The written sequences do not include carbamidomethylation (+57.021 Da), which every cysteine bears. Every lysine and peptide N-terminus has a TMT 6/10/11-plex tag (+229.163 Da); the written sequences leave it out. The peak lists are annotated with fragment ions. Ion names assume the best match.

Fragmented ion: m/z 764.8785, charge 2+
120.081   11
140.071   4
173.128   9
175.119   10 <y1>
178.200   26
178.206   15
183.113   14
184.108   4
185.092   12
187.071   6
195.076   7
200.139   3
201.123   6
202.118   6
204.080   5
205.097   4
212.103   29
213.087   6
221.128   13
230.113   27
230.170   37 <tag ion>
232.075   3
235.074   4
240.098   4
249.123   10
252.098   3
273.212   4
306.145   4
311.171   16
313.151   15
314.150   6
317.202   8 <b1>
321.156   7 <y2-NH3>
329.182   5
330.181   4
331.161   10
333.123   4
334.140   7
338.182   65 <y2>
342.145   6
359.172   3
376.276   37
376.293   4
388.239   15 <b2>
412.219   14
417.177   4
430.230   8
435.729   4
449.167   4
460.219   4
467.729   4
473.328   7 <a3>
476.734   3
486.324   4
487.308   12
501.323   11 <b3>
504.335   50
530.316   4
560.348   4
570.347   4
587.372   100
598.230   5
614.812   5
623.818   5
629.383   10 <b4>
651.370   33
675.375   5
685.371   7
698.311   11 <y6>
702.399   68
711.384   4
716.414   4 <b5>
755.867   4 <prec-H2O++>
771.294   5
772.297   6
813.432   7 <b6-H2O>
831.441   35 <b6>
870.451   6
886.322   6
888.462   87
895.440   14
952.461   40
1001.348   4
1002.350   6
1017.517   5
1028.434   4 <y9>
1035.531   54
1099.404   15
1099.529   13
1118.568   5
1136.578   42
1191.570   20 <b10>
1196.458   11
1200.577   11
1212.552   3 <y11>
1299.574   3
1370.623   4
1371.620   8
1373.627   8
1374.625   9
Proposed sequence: SAIQSDTSGDYR
Confidence in the match: firm
Calculated mass: 1527.7368 Da
Intensity explained: 19%
Bonds covered: 8 of 11
Protein: Annexin A3 (Anxa3, O35639)
Protein positions: 301-312
Species: Mus musculus
Observed mass: 1527.742 Da

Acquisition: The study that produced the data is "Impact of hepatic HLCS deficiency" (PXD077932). The sample was obtained from Mus musculus. Sample details: run type: fraction series; material: liver; genotype: Hlcs floxed; time: 24 h fasted; tmt mix: eGFP-injected control and iCre-injected Hlcs liver knockout; fraction: 8. Enzymatic digestion was performed using trypsin. Instrument = Orbitrap Fusion Lumos; fragmentation = HCD.